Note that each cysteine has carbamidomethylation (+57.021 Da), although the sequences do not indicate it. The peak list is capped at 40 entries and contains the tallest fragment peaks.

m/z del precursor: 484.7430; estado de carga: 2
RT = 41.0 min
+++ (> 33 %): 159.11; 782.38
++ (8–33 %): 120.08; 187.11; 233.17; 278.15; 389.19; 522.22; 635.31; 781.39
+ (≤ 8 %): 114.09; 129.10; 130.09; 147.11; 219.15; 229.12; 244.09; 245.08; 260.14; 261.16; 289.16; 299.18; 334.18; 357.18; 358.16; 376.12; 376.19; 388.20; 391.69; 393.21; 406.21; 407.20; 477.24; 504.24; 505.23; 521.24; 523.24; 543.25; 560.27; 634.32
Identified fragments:
  147.11 y1 +K
  278.15 y2 +M
  407.20 y3 +Q[Deamidated]
  522.22 y4 +D
  635.31 y5 +L
  782.38 y6 +F
  391.69 y6 2+
  187.11 b2 +SV
  334.18 b3 +F
  129.10 y1-H2O
  130.09 y1-NH3
  260.14 y2-H2O
  389.19 y3-H2O
  159.11 a2
  229.12 int. LD
  233.17 int. FL-CO
  245.08 int. DQ[Deamidated]
  261.16 int. FL
  358.16 int. LDQ[Deamidated]
  376.12 int. DQ[Deamidated]M
  376.19 int. FLD
  505.23 int. FLDQ[Deamidated]
  120.08 F immonium
Proposed peptides: {"SVFLDQ[Deamidated]MK": "99%"}
Elemental formula: C43H69N9O14S
Error: +3.1 ppm
Explained intensity: 84%
From protein: eIF5-mimic protein 1 (BZW2, Q9Y6E2)
Protein's organism: Homo sapiens
Order taken from the database: S1-V2

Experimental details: The sample was obtained from Homo sapiens. Proteins were subjected to digestion with trypsin. The data were collected using HCD fragmentation.